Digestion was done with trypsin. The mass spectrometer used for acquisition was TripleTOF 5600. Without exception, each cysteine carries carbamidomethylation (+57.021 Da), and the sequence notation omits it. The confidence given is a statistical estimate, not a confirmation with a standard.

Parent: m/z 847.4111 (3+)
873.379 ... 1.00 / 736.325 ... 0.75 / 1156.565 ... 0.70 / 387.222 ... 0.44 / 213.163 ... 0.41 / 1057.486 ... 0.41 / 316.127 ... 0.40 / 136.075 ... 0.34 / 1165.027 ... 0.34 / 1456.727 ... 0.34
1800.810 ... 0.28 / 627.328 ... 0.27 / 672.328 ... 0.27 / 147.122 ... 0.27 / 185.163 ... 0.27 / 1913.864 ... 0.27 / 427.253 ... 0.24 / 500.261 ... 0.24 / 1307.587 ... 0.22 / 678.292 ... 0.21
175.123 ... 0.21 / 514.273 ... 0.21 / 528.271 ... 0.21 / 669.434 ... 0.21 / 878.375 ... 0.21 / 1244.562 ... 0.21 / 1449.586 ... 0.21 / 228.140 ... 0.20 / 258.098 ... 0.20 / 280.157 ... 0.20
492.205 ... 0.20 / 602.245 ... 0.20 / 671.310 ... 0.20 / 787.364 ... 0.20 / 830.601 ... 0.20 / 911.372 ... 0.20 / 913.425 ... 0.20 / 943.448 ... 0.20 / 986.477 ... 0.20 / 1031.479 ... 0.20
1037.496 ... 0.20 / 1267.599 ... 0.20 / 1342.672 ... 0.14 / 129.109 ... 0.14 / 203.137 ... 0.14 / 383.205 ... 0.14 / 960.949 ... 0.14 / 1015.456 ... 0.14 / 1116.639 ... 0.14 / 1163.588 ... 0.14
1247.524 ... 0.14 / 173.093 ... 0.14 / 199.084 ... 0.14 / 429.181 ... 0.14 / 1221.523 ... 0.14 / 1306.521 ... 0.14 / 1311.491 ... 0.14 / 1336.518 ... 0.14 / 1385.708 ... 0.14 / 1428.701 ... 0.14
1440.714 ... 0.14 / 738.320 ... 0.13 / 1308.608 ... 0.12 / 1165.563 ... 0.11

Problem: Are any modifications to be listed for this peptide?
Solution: Yes. Present: oxidation on M21.

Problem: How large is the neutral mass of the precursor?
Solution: The expression (m/z − 1.00728) × 3 evaluates to 2539.211 Da.

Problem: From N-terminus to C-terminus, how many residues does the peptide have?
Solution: Number of residues: 23.

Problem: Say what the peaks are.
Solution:
a2	185.163
b2	213.163
b4	427.253
b6	627.328
y6	736.325
y7	873.379
y8	986.477
y9	1057.486
y10	1156.565
b12-18	1267.599
y12	1342.672
y13	1456.727
y16	1800.810
y17	1913.864

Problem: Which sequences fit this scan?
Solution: LVVDEAINDDNSVVALHPDTM(ox)EK
Match confidence: confident

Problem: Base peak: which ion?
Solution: It is y7 at m/z 873.379: the last 7 residues (HPDTMEK), charge 1+.

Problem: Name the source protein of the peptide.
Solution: Cell division cycle protein 48-like protein (E5676_scaffold202G00210, A0A5A7VA04), residues 31 to 53 (other genes whose proteins hold it: 1).